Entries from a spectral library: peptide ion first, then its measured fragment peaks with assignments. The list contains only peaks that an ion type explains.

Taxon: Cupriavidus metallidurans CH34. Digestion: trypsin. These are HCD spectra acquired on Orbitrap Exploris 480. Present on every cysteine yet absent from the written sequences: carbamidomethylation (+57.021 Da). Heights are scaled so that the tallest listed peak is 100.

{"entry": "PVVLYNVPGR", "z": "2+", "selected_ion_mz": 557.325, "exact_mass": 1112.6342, "productMz": [136.076,155.082,158.093,169.134,175.119,185.165,197.128,213.160,296.197,311.172,312.166,329.191,428.263,490.263,548.814,705.367,818.449,917.520,1016.588], "int": [15,5,8,100,19,8,95,8,39,5,17,21,6,5,6,51,58,79,19], "ann": ["Y immonium","internal PG","y1-NH3","a2","y1","internal VL-CO","b2","internal VL","b3","internal NVP","y3-NH3","y3","y4","internal VLYN","precursor-NH3++","y6","y7","y8","y9"]}
Confidence in the match: 0.99

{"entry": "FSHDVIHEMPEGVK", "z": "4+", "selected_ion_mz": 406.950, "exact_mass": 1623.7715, "productMz": [197.103,199.107,207.114,225.097,227.102,246.182,253.093,265.153,267.110,284.124,303.203,322.489,340.125,383.192,414.234,418.706,432.245,439.193,463.723,474.223,483.226,487.194,529.296,548.750,549.252,586.263,699.346,789.381], "int": [7,6,8,18,12,11,7,10,7,21,41,11,5,6,31,74,10,7,7,6,100,10,32,6,8,16,32,6], "ann": ["internal SH-CO","internal PE-CO","a2","internal SH","internal PE","y2","internal HD","y5++","internal HE","internal PEG","y3","b8+++","internal SHD","internal PEGV","y4-H2O","b7++","y4","internal SHDV","y8++","b8-H2O++","b8++","b4","y5","b9++","b9++ iso1","b5","b6","y7"]}
Confidence in the match: 0.99

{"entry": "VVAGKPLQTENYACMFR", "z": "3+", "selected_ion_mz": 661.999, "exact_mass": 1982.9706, "productMz": [171.149,175.119,199.144,270.181,613.256,684.297,847.372,961.398,1191.504,1319.557,1529.689], "int": [100,30,33,13,23,21,24,35,20,16,30], "ann": ["a2","y1","b2","b3","y4","y5","y6","y7","y9","y10","y12"]}
Confidence in the match: 0.99

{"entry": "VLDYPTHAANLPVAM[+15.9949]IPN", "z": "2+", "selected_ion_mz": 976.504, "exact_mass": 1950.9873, "productMz": [169.133,185.165,197.129,213.087,213.160,219.080,230.113,268.166,328.187,415.202,598.312,638.310,646.826,696.370,826.426,870.427,967.986,968.494,1082.534,1195.610,1462.749,1545.804], "int": [9,5,12,9,5,10,100,7,7,17,8,5,5,4,5,5,6,14,20,42,8,6], "ann": ["internal PV-CO","a2","internal PV","y2-NH3","b2","internal AM[+15.9949]","y2","internal PVA","b3","internal PVAM[+15.9949]","b11++","b12-NH3++","b12++","b13++","b7","y16++","precursor-NH3++","b9","b10","b11","b14","b15-CH4SO"]}
Confidence in the match: 0.99